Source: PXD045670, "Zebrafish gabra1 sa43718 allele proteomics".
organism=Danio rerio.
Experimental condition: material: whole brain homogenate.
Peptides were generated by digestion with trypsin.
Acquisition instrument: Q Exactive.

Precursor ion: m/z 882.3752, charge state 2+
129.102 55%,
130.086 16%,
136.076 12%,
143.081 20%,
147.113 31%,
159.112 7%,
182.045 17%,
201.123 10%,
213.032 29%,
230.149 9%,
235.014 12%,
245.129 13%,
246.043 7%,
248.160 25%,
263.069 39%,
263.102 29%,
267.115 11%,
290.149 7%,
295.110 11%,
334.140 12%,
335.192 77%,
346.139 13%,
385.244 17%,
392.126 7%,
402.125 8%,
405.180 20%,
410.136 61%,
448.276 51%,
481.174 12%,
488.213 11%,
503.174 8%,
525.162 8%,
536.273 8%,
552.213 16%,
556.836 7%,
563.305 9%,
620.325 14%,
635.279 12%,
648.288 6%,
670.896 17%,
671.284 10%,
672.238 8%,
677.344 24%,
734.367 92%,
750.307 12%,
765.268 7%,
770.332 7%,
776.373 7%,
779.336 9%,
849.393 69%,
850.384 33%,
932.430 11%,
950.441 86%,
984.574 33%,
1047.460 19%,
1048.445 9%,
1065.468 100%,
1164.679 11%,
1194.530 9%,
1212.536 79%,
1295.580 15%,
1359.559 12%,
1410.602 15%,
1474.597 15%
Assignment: AAFDM(ox)FDTDGGGDISTK
Conf.: 0.99
Mods: oxidation on M5
Molecular formula: C74H110N18O30S
Monoisotopic mass: 1762.7356 Da
Precursor error: +0.1 ppm
Observed mass: 1762.736 Da
Residues the ladder does not order: none
Labelled peaks: 129.102 = y1-H2O; 130.086 = y1-NH3; 143.081 = b2; 147.113 = y1; 201.123 = int(IS); 230.149 = y2-H2O; 248.160 = y2; 263.069 = int(DM(ox)); 263.102 = int(FD); 267.115 = int(M(ox)F-CO); 290.149 = b3; 295.110 = int(M(ox)F); 334.140 = int(AFD); 335.192 = y3; 405.180 = b4; 410.136 = int(FDM(ox)); 448.276 = y4; 481.174 = int(AFDM(ox)); 488.213 = b5-CH4SO; 525.162 = int(DM(ox)FD); 552.213 = b5; 563.305 = y5; 620.325 = y6; 635.279 = b6-CH4SO; 671.284 = y13-H2O++; 677.344 = y7; 734.367 = y8; 750.307 = b7-CH4SO; 849.393 = y9; 932.430 = y10-H2O; 950.441 = y10; 1047.460 = y11-H2O; 1048.445 = y11-NH3; 1065.468 = y11; 1194.530 = y12-H2O; 1212.536 = y12; 1295.580 = y13-CH4SO; 1410.602 = y14-CH4SO; 1474.597 = y14